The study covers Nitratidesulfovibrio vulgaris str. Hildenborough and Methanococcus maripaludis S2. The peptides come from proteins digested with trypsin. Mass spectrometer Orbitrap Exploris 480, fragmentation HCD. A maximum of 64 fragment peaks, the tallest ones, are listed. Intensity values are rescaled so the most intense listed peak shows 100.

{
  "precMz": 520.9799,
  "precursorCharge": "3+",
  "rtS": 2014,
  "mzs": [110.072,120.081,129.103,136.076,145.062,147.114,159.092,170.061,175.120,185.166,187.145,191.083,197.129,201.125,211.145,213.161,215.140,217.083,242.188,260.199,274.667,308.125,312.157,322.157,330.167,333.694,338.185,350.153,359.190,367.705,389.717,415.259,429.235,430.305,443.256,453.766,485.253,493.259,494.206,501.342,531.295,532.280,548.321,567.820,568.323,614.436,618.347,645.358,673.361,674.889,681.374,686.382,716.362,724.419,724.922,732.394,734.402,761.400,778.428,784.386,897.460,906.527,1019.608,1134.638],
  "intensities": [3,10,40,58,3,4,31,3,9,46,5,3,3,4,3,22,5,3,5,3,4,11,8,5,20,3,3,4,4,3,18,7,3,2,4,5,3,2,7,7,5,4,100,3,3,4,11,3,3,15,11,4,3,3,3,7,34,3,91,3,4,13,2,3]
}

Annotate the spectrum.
{"175.120": "y1", "338.185": "y2", "485.253": "y3", "681.374": "y5", "778.428": "y6", "389.717": "y6^2+", "906.527": "y7", "453.766": "y7^2+", "1019.608": "y8", "1134.638": "y9", "567.820": "y9^2+", "618.347": "y10^2+", "674.889": "y11^2+", "724.419": "y12^2+", "213.161": "b2", "761.400": "y6-NH3", "185.166": "a2", "187.145": "internal-IT-CO", "197.129": "internal-PV", "215.140": "internal-IT", "217.083": "internal-TD", "242.188": "internal-IK", "312.157": "internal-ITD-H2O", "330.167": "internal-ITD", "429.235": "internal-VITD", "443.256": "internal-ITDI", "120.081": "immonium F", "136.076": "immonium Y", "568.323": "y9^2+ iso1", "724.922": "y12^2+ iso1"}

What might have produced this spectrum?
1. LVITDIKPPVFYR: firm, 99%